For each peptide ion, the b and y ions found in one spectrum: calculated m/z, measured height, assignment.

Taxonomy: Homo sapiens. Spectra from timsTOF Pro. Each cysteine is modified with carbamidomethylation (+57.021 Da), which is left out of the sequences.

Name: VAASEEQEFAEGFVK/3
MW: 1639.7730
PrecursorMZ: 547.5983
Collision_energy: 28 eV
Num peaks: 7
399.213 100 y7++
450.271 68 y4+
579.314 63 y5+
587.267 32 b6+
650.351 71 y6+
797.419 54 y7+
926.462 51 y8+

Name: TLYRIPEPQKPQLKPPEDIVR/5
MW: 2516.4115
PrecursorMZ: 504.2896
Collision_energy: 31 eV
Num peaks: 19
364.701 83 y6++
387.271 46 y3+
413.227 71 y7++
477.274 61 y8++
502.298 44 y4+
534.303 53 b4+
597.846 54 y10++
631.341 53 y5+
646.372 68 y11++
647.388 32 b5+
710.420 36 y12++
728.394 100 y6+
744.440 65 b6+
825.446 63 y7+
873.483 38 b7+
953.541 29 y8+
1066.625 21 y9+
1194.684 26 y10+
1291.737 28 y11+

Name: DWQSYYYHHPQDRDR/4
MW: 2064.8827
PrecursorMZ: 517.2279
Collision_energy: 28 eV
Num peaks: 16
302.114 22 b2+
345.170 47 y5++
393.696 37 y6++
446.247 3 y3+
462.226 100 y7++
517.204 15 b4+
530.755 14 y8++
561.274 13 y4+
612.287 21 y9++
693.819 20 y10++
775.350 26 y11++
786.385 28 y6+
818.866 27 y12++
843.331 3 b6+
923.444 12 y7+
1377.565 12 b10+

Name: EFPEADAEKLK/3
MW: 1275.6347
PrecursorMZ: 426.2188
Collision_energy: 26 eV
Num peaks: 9
277.118 100 b2+
388.292 39 y3+
500.769 100 y9++
503.214 77 b4+
517.334 43 y4+
588.372 72 y5+
703.398 68 y6+
774.436 77 y7+
903.478 72 y8+

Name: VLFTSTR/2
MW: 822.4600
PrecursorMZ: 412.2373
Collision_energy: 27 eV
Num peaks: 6
276.167 37 y2+
360.228 27 b3+
363.199 38 y3+
464.246 20 y4+
611.315 100 y5+
724.399 47 y6+

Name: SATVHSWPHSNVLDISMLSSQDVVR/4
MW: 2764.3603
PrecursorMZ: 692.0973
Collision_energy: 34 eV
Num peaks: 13
373.256 38 y3+
452.248 88 y8++
488.283 62 y4+
496.251 68 b5+
602.778 94 b11++
616.341 58 y5+
652.313 65 b12++
703.373 65 y6+
708.855 46 b13++
766.368 52 b14++
790.405 90 y7+
866.416 100 b8+
903.489 54 y8+

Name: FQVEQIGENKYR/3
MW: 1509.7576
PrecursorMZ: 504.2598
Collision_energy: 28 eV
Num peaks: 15
276.134 25 b2+
290.664 84 y4++
338.182 11 y2+
375.203 42 b3+
383.696 48 y6++
466.277 48 y3+
568.788 100 y9++
580.320 46 y4+
618.323 52 y10++
632.304 71 b5+
709.363 49 y5+
766.384 44 y6+
879.468 38 y7+
1007.527 37 y8+
1136.569 18 y9+

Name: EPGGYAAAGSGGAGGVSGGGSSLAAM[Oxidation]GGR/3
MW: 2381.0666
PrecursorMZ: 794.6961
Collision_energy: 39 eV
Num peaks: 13
507.234 37 y5+
578.271 100 y6+
646.283 70 b7+
691.356 70 y7+
717.320 77 b8+
778.388 58 y8+
865.420 85 y9+
922.441 61 y10+
975.417 40 b12+
979.463 45 y11+
1036.484 31 y12+
1046.454 48 b13+
1160.497 8 b15+

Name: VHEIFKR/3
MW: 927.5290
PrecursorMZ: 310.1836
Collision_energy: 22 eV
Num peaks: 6
240.134 88 b4++
303.214 49 y2+
366.177 65 b3+
450.282 59 y3+
563.366 100 y4+
692.409 56 y5+

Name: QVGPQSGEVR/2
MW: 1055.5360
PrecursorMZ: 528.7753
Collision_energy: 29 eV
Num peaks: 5
460.251 100 y4+
547.283 52 y5+
675.342 58 y6+
772.395 84 y7+
829.416 23 y8+

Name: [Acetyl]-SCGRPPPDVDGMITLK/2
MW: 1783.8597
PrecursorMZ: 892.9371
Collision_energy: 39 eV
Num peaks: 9
361.245 65 y3+
503.203 100 b4+
600.256 30 b5+
605.369 55 y5+
662.391 23 y6+
909.388 21 b8+
1123.484 33 b10+
1180.505 27 b11+
1424.630 14 b13+